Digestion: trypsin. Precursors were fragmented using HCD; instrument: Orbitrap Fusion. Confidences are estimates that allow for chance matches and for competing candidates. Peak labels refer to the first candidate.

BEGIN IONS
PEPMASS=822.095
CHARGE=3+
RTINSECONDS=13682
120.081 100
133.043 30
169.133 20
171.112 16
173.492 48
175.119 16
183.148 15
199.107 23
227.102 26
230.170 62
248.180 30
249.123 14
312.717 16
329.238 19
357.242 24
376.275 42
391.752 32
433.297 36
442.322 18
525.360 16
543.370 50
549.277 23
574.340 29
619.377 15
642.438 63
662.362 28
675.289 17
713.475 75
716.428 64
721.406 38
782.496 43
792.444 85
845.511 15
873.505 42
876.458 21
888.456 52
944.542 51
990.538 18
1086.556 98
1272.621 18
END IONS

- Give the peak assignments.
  {"y1": 175.119, "y4": 549.277, "y5": 662.362, "y7": 888.456, "y9": 1086.556, "y11": 1272.621, "b1": 329.238, "b2": 442.322, "b3": 543.370, "b4": 642.438, "b5": 713.475, "b6": 873.505, "b7": 944.542, "b3-H2O": 525.360, "a6": 845.511, "internal VA": 171.112, "internal PT": 199.107, "internal EP": 227.102, "internal FT": 249.123, "F immonium": 120.081, "C(cam) immonium": 133.043, "whole tag": 230.170}

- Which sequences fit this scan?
  [TMT6plex]-VLTVAC[Carbamidomethyl]AFTGEPTPEITWSR
How sure: 99%
Likely also present: [TMT6plex]-SVSAFAPIC[Carbamidomethyl]NPVLC[Carbamidomethyl]PWGK[TMT6plex] [z=3] - y1 376.275, y2 433.297, b4 574.340, y3 619.377, y4 716.428, b5 721.406, b6 792.444, y5 876.458